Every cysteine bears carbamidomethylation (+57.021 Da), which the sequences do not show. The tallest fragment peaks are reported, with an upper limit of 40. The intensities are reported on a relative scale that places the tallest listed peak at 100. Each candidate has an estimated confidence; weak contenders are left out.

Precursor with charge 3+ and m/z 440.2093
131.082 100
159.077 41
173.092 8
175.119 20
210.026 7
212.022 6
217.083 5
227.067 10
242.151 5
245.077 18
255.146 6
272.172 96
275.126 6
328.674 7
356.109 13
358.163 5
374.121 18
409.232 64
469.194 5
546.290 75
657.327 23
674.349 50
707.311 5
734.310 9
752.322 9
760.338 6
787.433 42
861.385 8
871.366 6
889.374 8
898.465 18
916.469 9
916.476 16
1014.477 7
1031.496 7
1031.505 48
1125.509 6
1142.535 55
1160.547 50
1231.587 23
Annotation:
y1 +R	175.119
y2 +P	272.172
y3 +H	409.232
y4 +H	546.290
y5 +Q	674.349
y6 +L	787.433
y7 +E	916.476
y8 +D	1031.505
y9 +E	1160.547
y10 +A	1231.587
b2 +SA	159.077
y2-NH3	255.146
y5-NH3	657.327
y7-H2O	898.465
y8-NH3	1014.477
y9-H2O	1142.535
a2	131.082
internal ED-CO	217.083
internal ED-H2O	227.067
internal LQ	242.151
internal ED	245.077
internal HH	275.126
internal EDE-H2O	356.109
internal DEL	358.163
internal EDE	374.121
Ranking: {"SAEDELQHHPR": "high, 99%"}
Formula: C54H83N19O20; Precursor mass error: -0.1 ppm; Intensity explained: 89%; Cleavages seen: 10 of 10; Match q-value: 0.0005; Species: Drosophila melanogaster; Observed mass: 1317.606 Da; Residues the ladder does not order: none

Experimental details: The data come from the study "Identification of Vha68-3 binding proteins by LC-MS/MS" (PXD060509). Source organism: Drosophila melanogaster. The study identifies proteins that bind Vha68-3 in Drosophila S2 cells. HA-tagged Vha68-3 was expressed and immunoprecipitated with anti-HA beads, and bound proteins were identified by label-free LC-MS/MS and compared with a control immunoprecipitation. Conditions of this sample: strain: S2 cell line; material: cells; extract: anti-HA immunoprecipitate, in-gel digest. Peptides were produced with trypsin as the protease. What were the spectra measured on? Orbitrap Fusion Lumos. Note that fragments of known charge are reported as if singly charged.